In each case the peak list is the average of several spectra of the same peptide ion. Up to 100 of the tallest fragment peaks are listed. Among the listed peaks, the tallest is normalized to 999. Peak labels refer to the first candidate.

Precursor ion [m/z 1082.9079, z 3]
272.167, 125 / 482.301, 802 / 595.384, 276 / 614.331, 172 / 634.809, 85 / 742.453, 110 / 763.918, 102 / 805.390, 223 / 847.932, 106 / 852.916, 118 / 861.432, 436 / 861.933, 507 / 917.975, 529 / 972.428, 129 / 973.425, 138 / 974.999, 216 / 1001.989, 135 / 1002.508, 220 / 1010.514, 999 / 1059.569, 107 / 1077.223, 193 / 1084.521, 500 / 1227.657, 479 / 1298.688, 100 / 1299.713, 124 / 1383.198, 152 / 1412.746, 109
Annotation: y2 (272.17); y4 (482.30); y5 (595.38); y11++ (614.33); y6 (742.45); b16-NH3++ (852.92); b16++ (861.43); b16++ M+1 (861.93); b17++ (917.98); b9 (972.43); b9 M+1 (973.43); b18++ (975.00); b19-NH3++ (1001.99); b19-NH3++ M+1 (1002.51); b19++ (1010.51); y9 (1059.57); parent-NH3+++ (1077.22); y11 (1227.66); y12 (1298.69); b26++ (1383.20); y13 (1412.75)
ID: QGVTHFC(cam)AAPVVLNNLINAPASETFLPLPR (probable, 90%)
PTMs: carbamidomethylation on C7 | Chemical formula: C147H232N40O41S | Stretches of unproven order: Q1-A9, P10-L16, P20-A21, S22-T24, P27-L28, P29-R30

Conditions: Organism: Zea mays. For these spectra the fragmentation method was CID.